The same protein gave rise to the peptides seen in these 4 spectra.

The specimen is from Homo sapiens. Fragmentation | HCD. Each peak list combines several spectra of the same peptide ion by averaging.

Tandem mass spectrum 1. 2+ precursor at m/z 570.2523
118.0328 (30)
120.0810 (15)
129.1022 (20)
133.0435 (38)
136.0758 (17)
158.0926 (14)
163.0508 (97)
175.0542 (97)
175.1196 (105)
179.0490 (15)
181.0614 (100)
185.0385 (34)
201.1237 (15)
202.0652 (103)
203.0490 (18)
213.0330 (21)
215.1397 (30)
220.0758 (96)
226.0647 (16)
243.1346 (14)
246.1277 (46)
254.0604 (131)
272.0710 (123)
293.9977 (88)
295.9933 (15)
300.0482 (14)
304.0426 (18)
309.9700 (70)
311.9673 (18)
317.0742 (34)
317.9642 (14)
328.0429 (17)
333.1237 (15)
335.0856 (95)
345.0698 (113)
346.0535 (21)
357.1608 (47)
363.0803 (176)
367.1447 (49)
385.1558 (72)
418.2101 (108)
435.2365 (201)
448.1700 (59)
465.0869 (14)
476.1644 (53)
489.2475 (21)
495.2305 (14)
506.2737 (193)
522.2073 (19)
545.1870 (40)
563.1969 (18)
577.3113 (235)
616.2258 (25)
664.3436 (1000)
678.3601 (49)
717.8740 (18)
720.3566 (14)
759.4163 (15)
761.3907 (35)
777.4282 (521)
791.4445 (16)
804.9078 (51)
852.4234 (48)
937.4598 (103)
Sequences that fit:
1. [+42.0106]-C[+57.0215]C[+57.0215]ISAAPYR (99%)
Ions assigned: y1 = 175.12, y3 = 435.24, y4 = 506.27, y5 = 577.31, y6 = 664.34, y7 = 777.43, y8 = 937.46, b1 = 203.05, b2 = 363.08, b3 = 476.16, b4 = 563.20, y1-NH3 = 158.09, y3-NH3 = 418.21, y4-NH3 = 489.25, y7-H2O = 759.42, b2-H2O = 345.07, b4-H2O = 545.19, b5-H2O = 616.23, a1 = 175.05, a2 = 335.09, a3 = 448.17, IS internal = 201.12, imm C(cam) = 133.04, imm Y = 136.08

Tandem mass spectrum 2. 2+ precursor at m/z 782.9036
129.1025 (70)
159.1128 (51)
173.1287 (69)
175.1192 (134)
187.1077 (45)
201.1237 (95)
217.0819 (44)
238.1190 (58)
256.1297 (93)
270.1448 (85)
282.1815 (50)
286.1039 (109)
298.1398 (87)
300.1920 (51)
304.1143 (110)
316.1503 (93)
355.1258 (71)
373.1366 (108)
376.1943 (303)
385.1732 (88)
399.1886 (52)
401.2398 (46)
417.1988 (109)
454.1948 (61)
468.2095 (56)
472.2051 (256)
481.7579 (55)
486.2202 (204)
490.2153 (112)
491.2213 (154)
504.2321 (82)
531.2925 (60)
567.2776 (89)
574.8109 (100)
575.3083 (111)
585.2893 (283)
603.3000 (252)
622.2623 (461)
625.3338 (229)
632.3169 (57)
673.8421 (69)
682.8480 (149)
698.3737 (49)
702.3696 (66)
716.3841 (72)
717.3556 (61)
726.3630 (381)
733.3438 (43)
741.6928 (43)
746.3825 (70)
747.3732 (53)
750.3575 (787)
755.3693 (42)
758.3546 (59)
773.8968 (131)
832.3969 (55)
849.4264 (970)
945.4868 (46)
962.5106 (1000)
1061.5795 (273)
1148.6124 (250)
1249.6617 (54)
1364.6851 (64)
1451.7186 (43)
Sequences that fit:
1. ISDTSVIVKMDNSR (99%)
Ions assigned: y1 = 175.12, y3 = 376.19, y4 = 491.22, y5 = 622.26, y6 = 750.36, y7 = 849.43, y8 = 962.51, y8^2+ = 481.76, y9 = 1061.58, y9^2+ = 531.29, y10 = 1148.61, y10^2+ = 574.81, y11 = 1249.66, y11^2+ = 625.33, y12 = 1364.69, y12^2+ = 682.85, y13 = 1451.72, y13^2+ = 726.36, b2 = 201.12, b3 = 316.15, b4 = 417.20, b5 = 504.23, b6 = 603.30, b7 = 716.38, y7-NH3 = 832.40, y8-NH3 = 945.49, y12-H2O^2+ = 673.84, y13-H2O^2+ = 717.36, b3-H2O = 298.14, b4-H2O = 399.19, b5-H2O = 486.22, b6-H2O = 585.29, b7-H2O = 698.37, a2 = 173.13, a6 = 575.31, p-H2O^2+ = 773.90, SV-CO internal = 159.11, SV internal = 187.11, DT internal = 217.08, SVI-H2O internal = 282.18, SDT-H2O internal = 286.10, SVI internal = 300.19, SDT internal = 304.11, TSVI internal = 401.24

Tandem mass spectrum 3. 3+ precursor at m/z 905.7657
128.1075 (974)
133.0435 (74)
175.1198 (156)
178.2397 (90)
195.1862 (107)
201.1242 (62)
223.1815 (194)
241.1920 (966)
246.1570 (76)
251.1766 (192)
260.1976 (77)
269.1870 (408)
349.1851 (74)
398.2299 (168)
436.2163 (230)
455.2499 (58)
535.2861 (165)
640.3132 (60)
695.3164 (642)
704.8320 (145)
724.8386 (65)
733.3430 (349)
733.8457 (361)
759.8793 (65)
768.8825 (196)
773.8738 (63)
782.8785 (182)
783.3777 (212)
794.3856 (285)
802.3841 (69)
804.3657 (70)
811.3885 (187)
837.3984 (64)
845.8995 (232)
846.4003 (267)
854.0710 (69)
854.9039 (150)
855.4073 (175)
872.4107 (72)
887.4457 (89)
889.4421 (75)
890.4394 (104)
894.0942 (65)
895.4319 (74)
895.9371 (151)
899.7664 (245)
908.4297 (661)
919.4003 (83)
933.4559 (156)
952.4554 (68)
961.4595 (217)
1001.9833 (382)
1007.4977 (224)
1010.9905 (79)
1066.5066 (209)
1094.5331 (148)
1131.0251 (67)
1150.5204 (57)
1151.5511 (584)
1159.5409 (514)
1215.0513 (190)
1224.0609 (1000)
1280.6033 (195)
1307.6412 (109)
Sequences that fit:
1. [+42.0106]-LLEGEEHRLC[+57.0215]EGVGSVNVC[+57.0215]VSSSR (99%)
Ions assigned: y1 = 175.12, y3 = 349.19, y4 = 436.22, y5 = 535.29, y6 = 695.32, y7 = 794.39, y8 = 908.43, y9 = 1007.50, y10 = 1094.53, y11 = 1151.55, y13 = 1307.64, y16^2+ = 855.41, y17^2+ = 933.46, y18^2+ = 1001.98, y19^2+ = 1066.51, y20^2+ = 1131.03, y21^2+ = 1159.54, y22^2+ = 1224.06, y23^2+ = 1280.60, y23^3+ = 854.07, b2 = 269.19, b3 = 398.23, b4 = 455.25, b10^2+ = 640.31, b11^2+ = 704.83, b12^2+ = 733.34, b13^2+ = 782.88, b14^2+ = 811.39, b15^2+ = 854.90, b17^2+ = 961.46, b18^2+ = 1010.99, y22-H2O^2+ = 1215.05, b2-H2O = 251.18, b13-H2O^2+ = 773.87, b14-H2O^2+ = 802.38, b15-H2O^2+ = 845.90, b16-H2O^2+ = 895.43, b17-H2O^2+ = 952.46, a1 = 128.11, a2 = 241.19, p-H2O^3+ = 899.77, imm C(cam) = 133.04, b12^2+ 13C = 733.85, b13^2+ 13C = 783.38, b15-H2O^2+ 13C = 846.40, b16-H2O^2+ 13C = 895.94

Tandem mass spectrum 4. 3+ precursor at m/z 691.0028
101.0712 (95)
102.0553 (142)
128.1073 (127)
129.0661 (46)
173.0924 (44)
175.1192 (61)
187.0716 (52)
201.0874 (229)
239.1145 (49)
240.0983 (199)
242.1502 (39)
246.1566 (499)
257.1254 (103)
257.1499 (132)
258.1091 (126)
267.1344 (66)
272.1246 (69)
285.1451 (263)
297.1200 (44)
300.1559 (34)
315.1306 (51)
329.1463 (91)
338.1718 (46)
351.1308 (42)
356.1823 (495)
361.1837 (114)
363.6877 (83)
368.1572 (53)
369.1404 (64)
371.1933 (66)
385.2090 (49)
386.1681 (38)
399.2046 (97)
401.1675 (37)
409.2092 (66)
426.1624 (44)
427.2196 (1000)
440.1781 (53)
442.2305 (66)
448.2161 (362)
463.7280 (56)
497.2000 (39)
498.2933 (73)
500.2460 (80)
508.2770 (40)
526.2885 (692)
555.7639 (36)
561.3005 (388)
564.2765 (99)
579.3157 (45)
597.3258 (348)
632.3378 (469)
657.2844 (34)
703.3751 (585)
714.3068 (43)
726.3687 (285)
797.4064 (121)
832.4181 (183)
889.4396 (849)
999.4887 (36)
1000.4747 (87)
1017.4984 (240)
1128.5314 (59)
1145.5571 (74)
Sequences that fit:
1. [+42.0106]-LEAAVAEAEQQGEAALSDAR (99%)
Ions assigned: y1 = 175.12, y2 = 246.16, y3 = 361.18, y4 = 448.22, y5 = 561.30, y6 = 632.34, y7 = 703.38, y8 = 832.42, y9 = 889.44, y10 = 1017.50, y11 = 1145.56, b2 = 285.15, b3 = 356.18, b4 = 427.22, b5 = 526.29, b6 = 597.33, b7 = 726.37, b8 = 797.41, y10-H2O = 999.49, y10-NH3 = 1000.47, y10-H2O^2+ = 500.25, y11-NH3 = 1128.53, y11-H2O^2+ = 564.28, b2-H2O = 267.13, b3-H2O = 338.17, b4-H2O = 409.21, b5-H2O = 508.28, b6-H2O = 579.32, a1 = 128.11, a2 = 257.15, a5 = 498.29, EA-CO internal = 173.09, GE internal = 187.07, EA internal = 201.09, EQ-H2O internal = 240.10, AAV internal = 242.15, QQ internal = 257.13, EQ internal = 258.11, EAA internal = 272.12, QGE-H2O internal = 297.12, VAE internal = 300.16, QGE internal = 315.13, AEQ internal = 329.15, EQQ-H2O internal = 368.16, EAAV internal = 371.19, EAAL internal = 385.21, EQQ internal = 386.17, AEAE internal = 401.17, imm Q = 101.07, imm E = 102.06

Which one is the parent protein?
Keratin, type II cuticular Hb5 (KRT85, P78386).

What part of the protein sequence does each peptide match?
CCISAAPYR (32-40), ISDTSVIVKMDNSR (271-284), LEAAVAEAEQQGEAALSDAR (363-382), LLEGEEHRLCEGVGSVNVCVSSSR (426-449).

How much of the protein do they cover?
They cover 13% of the protein, 67 of its 507 residues.